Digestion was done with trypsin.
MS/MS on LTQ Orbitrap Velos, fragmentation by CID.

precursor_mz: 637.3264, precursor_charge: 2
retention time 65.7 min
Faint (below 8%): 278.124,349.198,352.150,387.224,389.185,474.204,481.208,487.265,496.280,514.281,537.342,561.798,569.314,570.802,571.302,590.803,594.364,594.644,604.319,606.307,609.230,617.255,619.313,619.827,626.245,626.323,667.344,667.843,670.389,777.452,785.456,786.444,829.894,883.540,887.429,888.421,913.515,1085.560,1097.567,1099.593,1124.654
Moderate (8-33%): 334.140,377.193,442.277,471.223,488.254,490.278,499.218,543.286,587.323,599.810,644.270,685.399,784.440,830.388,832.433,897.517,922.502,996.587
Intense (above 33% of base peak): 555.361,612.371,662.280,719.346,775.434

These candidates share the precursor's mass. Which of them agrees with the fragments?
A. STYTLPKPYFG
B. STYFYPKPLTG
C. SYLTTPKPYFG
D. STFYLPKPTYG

Candidate B. b and y ions matched in the spectrum: 5 for A, 12 for B, 1 for C and 5 for D.

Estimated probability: 99%
Matched peaks: y(4) 387.22, y(6) 612.37, y(7) 775.43, y(8) 922.50, y(9) 1085.56, y(9)(2+) 543.29, b(3) 352.15, b(4) 499.22, b(5) 662.28, b(7) 887.43, b(9) 1097.57, b(10)(2+) 599.81, y(6)-18 594.36, b(3)-18 334.14, b(4)-18 481.21, b(5)-18 644.27, b(10)-18(2+) 590.80, a(4) 471.22, internal YFY 474.20, internal PKPLT 537.34